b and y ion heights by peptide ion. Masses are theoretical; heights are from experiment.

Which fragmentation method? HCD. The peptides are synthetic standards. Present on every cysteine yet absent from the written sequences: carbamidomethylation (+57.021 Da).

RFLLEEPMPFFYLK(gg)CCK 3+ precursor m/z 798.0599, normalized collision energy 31
(147.1128,6) = y1; (307.1435,5) = y2; (330.1974,4) = b5++; (394.7187,7) = b6++; (411.7017,3) = y5++; (417.2609,2) = b3; (443.2451,11) = b7++; (467.1741,19) = y3;
(493.2333,5) = y6++; (508.7653,2) = b8++; (530.3449,12) = b4; (557.2917,7) = b9++; (566.7675,6) = y7++; (630.8259,3) = b10++; (659.3875,21) = b5; (688.8281,44) = y9++;
(704.3601,3) = b11++; (709.3120,33) = y4; (788.4301,100) = b6; (822.3961,28) = y5; (885.4828,5) = b7; (985.4594,37) = y6; (1016.5234,91) = b8; (1132.5278,34) = y7;
(1260.6445,13) = b10; (1279.5962,14) = y8; (1376.6489,32) = y9; (1407.7130,6) = b11; (1507.6895,2) = y10

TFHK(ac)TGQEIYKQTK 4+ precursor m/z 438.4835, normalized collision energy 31
(147.1128,22) = y1; (248.1605,14) = y2; (252.6606,2) = y4++; (329.1714,3) = b5++; (334.1923,18) = y5++; (357.6821,3) = b6++; (376.2191,26) = y3; (386.1823,13) = b3;
(390.7343,18) = y6++; (421.7114,3) = b7++; (455.9173,2) = y11+++; (486.2327,5) = b8++; (501.6036,62) = y12+++; (504.3140,44) = y4; (519.2849,8) = y8++; (547.7957,37) = y9++;
(550.6264,65) = y13+++; (556.2878,15) = b4; (598.3195,35) = y10++; (657.3355,3) = b5; (667.3774,100) = y5; (683.3723,36) = y11++; (714.3569,5) = b6; (751.9017,3) = y12++;
(780.4614,30) = y6; (842.4155,7) = b7; (909.5040,27) = y7; (971.4581,6) = b8; (1094.5841,3) = y9; (1195.6317,2) = y10

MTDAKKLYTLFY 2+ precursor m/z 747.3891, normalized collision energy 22
(182.0812,7) = y1; (233.0954,16) = b2; (329.1496,41) = y2; (348.1224,9) = b3; (419.1595,6) = b4; (442.2336,4) = y3; (543.2813,5) = y4; (547.2545,5) = b5;
(573.8315,5) = y9++; (583.3179,32) = b10++; (631.3450,11) = y10++; (656.8521,100) = b11++; (675.3494,4) = b6; (681.8688,8) = y11++; (706.3447,4) = y5; (788.4335,8) = b7;
(947.5237,9) = y7; (951.4968,15) = b8; (1052.5444,11) = b9; (1075.6187,5) = y8; (1146.6558,4) = y9; (1165.6285,34) = b10; (1261.6827,5) = y10; (1312.6970,3) = b11

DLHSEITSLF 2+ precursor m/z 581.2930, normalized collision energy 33
(166.0863,100) = y1; (279.1703,27) = y2; (366.1772,32) = b3; (453.2092,13) = b4; (582.2518,75) = b5; (695.3359,74) = b6; (796.3835,26) = b7; (883.4156,26) = b8

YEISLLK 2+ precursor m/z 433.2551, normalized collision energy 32
(147.1128,42) = y1; (260.1969,82) = y2; (293.1132,71) = b2; (373.2809,25) = y3; (406.1973,3) = b3; (460.3130,65) = y4; (493.2293,4) = b4; (573.3970,100) = y5;
(702.4396,49) = y6; (719.3974,1) = b6